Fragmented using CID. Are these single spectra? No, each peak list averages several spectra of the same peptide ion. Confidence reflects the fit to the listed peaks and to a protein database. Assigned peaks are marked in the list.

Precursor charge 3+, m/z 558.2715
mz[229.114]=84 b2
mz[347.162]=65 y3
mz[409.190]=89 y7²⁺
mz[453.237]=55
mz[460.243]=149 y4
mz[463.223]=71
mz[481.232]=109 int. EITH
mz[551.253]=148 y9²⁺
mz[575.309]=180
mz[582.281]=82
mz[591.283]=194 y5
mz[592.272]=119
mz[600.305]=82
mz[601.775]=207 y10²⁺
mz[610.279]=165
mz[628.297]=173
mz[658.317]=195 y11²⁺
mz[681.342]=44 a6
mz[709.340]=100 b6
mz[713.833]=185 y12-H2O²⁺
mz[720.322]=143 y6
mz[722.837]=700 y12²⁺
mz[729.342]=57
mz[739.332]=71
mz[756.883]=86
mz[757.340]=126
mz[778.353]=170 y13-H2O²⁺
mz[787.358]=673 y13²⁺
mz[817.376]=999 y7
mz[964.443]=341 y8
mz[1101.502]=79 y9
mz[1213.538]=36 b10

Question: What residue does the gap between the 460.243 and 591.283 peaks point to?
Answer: Observed 131.040, residue mass 131.040, matched to methionine (M).

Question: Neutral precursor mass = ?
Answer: The calculation (m/z − 1.00728) × 3 returns 1671.793 Da.

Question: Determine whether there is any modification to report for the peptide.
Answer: No modifications to list.

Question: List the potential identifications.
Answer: VEEITHFPEMLDGR 99%

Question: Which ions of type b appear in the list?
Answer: b2, b6 and b10.